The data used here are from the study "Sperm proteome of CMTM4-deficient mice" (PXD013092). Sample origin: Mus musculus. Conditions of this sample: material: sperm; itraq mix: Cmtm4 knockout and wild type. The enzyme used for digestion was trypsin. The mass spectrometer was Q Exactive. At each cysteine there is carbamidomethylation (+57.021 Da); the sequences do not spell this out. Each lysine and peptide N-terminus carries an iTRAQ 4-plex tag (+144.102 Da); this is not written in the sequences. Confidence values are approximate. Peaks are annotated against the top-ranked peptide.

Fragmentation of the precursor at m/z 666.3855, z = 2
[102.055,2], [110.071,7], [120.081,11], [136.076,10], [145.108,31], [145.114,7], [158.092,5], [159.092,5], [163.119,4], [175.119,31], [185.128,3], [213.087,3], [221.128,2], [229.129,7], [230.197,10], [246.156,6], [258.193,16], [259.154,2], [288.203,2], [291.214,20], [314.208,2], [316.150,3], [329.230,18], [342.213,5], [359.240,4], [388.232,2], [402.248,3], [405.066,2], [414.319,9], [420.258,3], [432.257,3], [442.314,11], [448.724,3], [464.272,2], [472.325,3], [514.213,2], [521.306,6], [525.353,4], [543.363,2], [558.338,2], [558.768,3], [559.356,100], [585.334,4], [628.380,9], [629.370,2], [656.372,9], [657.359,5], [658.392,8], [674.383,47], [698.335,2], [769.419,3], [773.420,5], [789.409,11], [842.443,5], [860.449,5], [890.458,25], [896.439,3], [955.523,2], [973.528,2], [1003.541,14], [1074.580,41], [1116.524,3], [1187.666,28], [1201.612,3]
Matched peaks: 175.119: y1 +R, 246.156: y2 +A, 359.240: y3 +I, 472.325: y4 +L, 559.356: y5 +S, 674.383: y6 +N(+0.98), 789.409: y7 +D, 890.458: y8 +T, 1003.541: y9 +L, 1074.580: y10 +A, 258.193: b1 +I, 329.230: b2 +A, 442.314: b3 +L, 543.363: b4 +T, 658.392: b5 +D, 773.420: b6 +N(+0.98), 860.449: b7 +S, 973.528: b8 +L, 158.092: y1-NH3, 229.129: y2-NH3, 342.213: y3-NH3, 656.372: y6-H2O, 657.359: y6-NH3, 525.353: b4-H2O, 842.443: b7-H2O, 955.523: b8-H2O, 230.197: a1, 414.319: a3, 185.128: internal AL, 314.208: internal SLI, 316.150: internal N(+0.98)SL, 145.108: whole tag
Likeliest peptide: IALTDN(+0.98)SLIAR
Probability: 0.99
Other candidates: none found
Modified residues: deamidation on N6
Chemical formula: C55[13C]3H102N15[15N]O19
Calculated monoisotopic mass: 1330.7578 Da
Error: -1.0 ppm
Intensity explained: 73%
Bonds covered: 10 of 10
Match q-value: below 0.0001
Protein: Large ribosomal subunit protein uL30 (Rpl7, P14148)
Residues: 189-199
Species: Mus musculus